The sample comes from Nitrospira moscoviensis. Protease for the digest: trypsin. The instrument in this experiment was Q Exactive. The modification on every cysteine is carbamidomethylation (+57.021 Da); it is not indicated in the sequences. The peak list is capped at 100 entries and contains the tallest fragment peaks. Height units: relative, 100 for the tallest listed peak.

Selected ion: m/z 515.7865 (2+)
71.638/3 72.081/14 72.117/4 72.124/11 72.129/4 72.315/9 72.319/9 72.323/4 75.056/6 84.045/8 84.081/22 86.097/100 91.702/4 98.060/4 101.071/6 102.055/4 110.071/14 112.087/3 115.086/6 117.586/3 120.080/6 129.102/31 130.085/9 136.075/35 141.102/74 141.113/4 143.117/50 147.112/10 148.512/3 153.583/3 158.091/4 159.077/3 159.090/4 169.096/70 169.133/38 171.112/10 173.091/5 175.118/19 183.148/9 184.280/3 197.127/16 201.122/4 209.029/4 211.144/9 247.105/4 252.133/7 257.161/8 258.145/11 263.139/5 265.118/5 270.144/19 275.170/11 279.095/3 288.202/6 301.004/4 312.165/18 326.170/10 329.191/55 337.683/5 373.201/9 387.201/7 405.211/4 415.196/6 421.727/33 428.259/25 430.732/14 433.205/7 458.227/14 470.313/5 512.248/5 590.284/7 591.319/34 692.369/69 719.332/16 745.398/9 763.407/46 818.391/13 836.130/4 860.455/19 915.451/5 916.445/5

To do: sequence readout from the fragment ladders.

The precursor m/z of 515.7865 at charge 2+ translates to a neutral mass of 1029.558 Da.

From the C-terminus, the y series, with water plus one proton (19.018) as its origin:
y1 175.118: +156.100 = R
y3 329.191: +154.073 = a mass that would fit G + P
y4 428.259: +99.068 = V
y5 591.319: +163.060 = Y
y6 692.369: +101.050 = T
y7 763.407: +71.038 = A
y8 860.455: +97.048 = P
Final y -> MH+: 170.11 = a mass that would fit A + V, or G + L/I

The steps fix {170.11}PATYV{154.073}R, where a mass stands for residues that they leave open.

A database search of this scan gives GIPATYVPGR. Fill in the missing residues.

170.11 = GI (calculated 170.106)
154.073 = PG (calculated 154.074)
Whole peptide: calculated 1029.561 Da, measured 1029.558.

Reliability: 99%
Peak identities: 175.118 = y1, 329.191 = y3, 428.259 = y4, 591.319 = y5, 692.369 = y6, 763.407 = y7, 860.455 = y8, 430.732 = y8^2+, 171.112 = b2, 158.091 = y1-NH3, 312.165 = y3-NH3, 337.683 = y6-H2O^2+, 745.398 = y7-H2O, 373.201 = y7-H2O^2+, 421.727 = y8-H2O^2+, 143.117 = a2, 141.102 = int PA-CO, 169.096 = int PA, 169.133 = int VP-CO, 173.091 = int AT, 183.148 = int IP-CO, 197.127 = int VP, 211.144 = int IP, 247.105 = int TY-H2O, 252.133 = int PAT-H2O, 263.139 = int YV, 265.118 = int TY, 270.144 = int PAT, 433.205 = int PATY, 72.081 = imm V, 86.097 = imm L/I, 112.087 = imm R-NH3, 136.075 = imm Y